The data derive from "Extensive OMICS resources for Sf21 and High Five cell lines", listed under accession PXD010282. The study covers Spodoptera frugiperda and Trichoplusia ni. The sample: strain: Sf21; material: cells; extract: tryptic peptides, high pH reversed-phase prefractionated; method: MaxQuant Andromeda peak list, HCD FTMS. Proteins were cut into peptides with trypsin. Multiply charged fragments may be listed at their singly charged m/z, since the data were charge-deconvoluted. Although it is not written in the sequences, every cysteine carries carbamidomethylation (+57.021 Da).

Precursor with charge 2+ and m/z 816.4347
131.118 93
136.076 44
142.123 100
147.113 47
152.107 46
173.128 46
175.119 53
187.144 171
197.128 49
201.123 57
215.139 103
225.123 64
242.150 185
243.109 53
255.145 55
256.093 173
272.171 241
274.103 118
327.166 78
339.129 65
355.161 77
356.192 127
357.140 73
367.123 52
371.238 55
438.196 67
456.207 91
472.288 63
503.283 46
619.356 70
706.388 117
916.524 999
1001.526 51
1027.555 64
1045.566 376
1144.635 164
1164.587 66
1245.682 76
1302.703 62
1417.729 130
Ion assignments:
* 173.128 = TV-CO internal
* 175.119 = y1
* 187.144 = a2
* 197.128 = b2-H2O
* 201.123 = TV internal
* 215.139 = b2
* 255.145 = y2-NH3
* 256.093 = TN(deam)G-H2O internal
* 272.171 = y2
* 274.103 = TN(deam)G internal
* 371.238 = y3
* 472.288 = y4
* 619.356 = y5
* 706.388 = y6
* 916.524 = y8
* 1027.555 = y9-H2O
* 1045.566 = y9
* 1144.635 = y10
* 1245.682 = y11
* 1302.703 = y12
* 1417.729 = y13
Plausible peptides:
#1 LTN(deam)GTVEPLSFTVPR (almost certain, 99%)
Molecular formula: C73H118N18O24 | Mass error: -1.1 ppm | Share of listed intensity explained: 69% | Backbone bonds with an ion: 12 of 14 | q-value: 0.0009 | Residues the ladder does not order: L1-T2, P8-L9